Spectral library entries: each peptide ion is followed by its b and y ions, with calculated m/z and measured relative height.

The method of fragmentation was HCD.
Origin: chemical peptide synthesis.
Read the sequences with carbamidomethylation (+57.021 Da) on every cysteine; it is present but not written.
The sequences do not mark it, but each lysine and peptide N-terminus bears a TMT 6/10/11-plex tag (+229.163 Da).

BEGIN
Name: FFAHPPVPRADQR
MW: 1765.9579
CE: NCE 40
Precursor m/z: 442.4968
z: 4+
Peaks
175.1190:0.31 <y1>
303.1775:1.00 <y2>
366.7052:0.03 <b4++>
371.7014:0.11 <y6++>
377.2386:0.59 <b1>
418.2045:0.02 <y3>
421.2356:0.03 <y7++>
469.7620:0.28 <y8++>
489.2416:0.04 <y4>
518.2883:0.14 <y9++>
524.3070:0.86 <b2>
595.3442:0.62 <b3>
732.4031:0.04 <b4>
742.3954:0.03 <y6>
938.5167:0.02 <y8>
END

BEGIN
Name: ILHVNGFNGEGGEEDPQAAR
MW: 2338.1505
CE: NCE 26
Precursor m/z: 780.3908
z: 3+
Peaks
175.1190:0.09 <y1>
246.1561:0.05 <y2>
271.6559:0.03 <y5++>
297.2023:0.19 <b3++>
317.1932:0.06 <y3>
343.2543:0.07 <b1>
346.7365:0.08 <b4++>
403.7579:0.27 <b5++>
432.2687:0.39 <b6++>
445.2518:0.02 <y4>
456.3383:0.13 <b2>
505.8029:0.23 <b7++>
542.3045:1.00 <y5>
562.8243:0.52 <b8++>
591.3351:0.28 <b9++>
593.3973:0.28 <b3>
608.2654:0.02 <y12++>
655.8564:0.57 <b10++>
657.3315:0.14 <y6>
665.2869:0.02 <y13++>
684.3671:0.18 <b11++>
692.4656:0.18 <b4>
712.8778:0.10 <b12++>
767.3318:0.02 <y15++>
777.3991:0.14 <b13++>
786.3741:0.18 <y7>
806.5086:0.10 <b5>
824.3533:0.02 <y16++>
841.9204:0.09 <b14++>
863.5300:0.07 <b6>
899.4339:0.43 <b15++>
915.4166:0.11 <y8>
972.4381:0.16 <y9>
1010.5984:0.09 <b7>
1011.9896:0.02 <b17++>
1029.4596:0.62 <y10>
1047.5082:0.03 <b18++>
1124.6414:0.05 <b8>
1158.5022:0.10 <y11>
1215.5237:0.28 <y12>
1329.5665:0.19 <y13>
1476.6350:0.03 <y14>
1533.6565:0.04 <y15>
1647.6993:0.02 <y16>
END

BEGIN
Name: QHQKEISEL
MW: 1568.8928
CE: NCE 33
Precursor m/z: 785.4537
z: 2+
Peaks
358.2288:0.39 <b1>
490.8057:0.20 <b4++>
495.2877:0.18 <b2>
555.3270:0.85 <b5++>
606.8429:0.13 <y8++>
611.8691:0.98 <b6++>
623.3463:0.12 <b3>
655.3851:0.42 <b7++>
719.9064:1.00 <b8++>
947.5611:0.14 <y6>
1075.6196:0.17 <y7>
1212.6786:0.26 <y8>
END

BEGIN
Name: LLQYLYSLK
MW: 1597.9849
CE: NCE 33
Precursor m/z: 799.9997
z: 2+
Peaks
343.2543:1.00 <b1>
376.2757:0.71 <y1>
456.3383:0.83 <b2>
489.3598:0.25 <y2>
576.3918:0.56 <y3>
584.3969:0.71 <b3>
739.4551:0.63 <y4>
747.4603:0.51 <b4>
852.5392:0.46 <y5>
860.5443:0.42 <b5>
1015.6025:0.38 <y6>
1023.6076:0.20 <b6>
1110.6396:0.14 <b7>
1143.6611:0.35 <y7>
1223.7238:0.09 <b8>
1256.7452:0.23 <y8>
END